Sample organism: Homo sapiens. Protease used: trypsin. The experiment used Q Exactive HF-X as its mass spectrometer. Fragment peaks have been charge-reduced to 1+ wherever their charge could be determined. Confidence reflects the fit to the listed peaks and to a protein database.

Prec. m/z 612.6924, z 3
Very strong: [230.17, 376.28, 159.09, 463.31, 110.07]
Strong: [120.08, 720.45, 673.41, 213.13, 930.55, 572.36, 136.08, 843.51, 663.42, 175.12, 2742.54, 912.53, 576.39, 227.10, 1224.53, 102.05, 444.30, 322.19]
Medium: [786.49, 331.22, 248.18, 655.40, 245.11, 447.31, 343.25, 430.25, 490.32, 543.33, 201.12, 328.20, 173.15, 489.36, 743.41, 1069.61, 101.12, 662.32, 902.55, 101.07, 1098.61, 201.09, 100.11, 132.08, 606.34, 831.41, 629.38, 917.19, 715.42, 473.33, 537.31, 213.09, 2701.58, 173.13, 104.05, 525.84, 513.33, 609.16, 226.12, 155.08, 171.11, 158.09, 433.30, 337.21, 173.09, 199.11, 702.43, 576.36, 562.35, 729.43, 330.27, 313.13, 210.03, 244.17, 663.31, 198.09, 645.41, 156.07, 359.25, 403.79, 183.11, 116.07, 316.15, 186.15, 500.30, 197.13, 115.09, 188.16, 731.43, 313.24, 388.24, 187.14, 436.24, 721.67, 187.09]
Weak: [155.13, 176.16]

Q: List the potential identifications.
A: (+229.16)-TIQTLGSWGSLSK(+229.16), 99%

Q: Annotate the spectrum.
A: Imm-Q = 101.07 | Imm-W = 159.09 | int. LG = 171.11 | int. SL-CO = 173.13 | int. SL-H2O = 183.11 | int. SL = 201.12 | whole tag = 230.17 | b1 = 331.22 | y1-NH3 = 359.25 | y1 = 376.28 | b2 = 444.30 | y2 = 463.31 | b3 = 572.36 | y3 = 576.39 | y4-H2O = 645.41 | b4-H2O = 655.40 | y4 = 663.42 | b4 = 673.41 | y5-H2O = 702.43 | y5 = 720.45 | b5 = 786.49 | b6 = 843.51 | a7 = 902.55 | b7-H2O = 912.53 | b7 = 930.55 | b8-H2O = 1098.61

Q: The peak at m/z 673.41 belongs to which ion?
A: m/z 673.41 is due to b4, that is, the first 4 residues (TIQT), charge 1+.

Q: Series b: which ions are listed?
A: b1, b2, b3, b4, b5, b6 and b7.

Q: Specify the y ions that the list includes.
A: y1, y2, y3, y4 and y5.

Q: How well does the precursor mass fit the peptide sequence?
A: A theoretical m/z of 612.6926 puts the error at -0.3 ppm.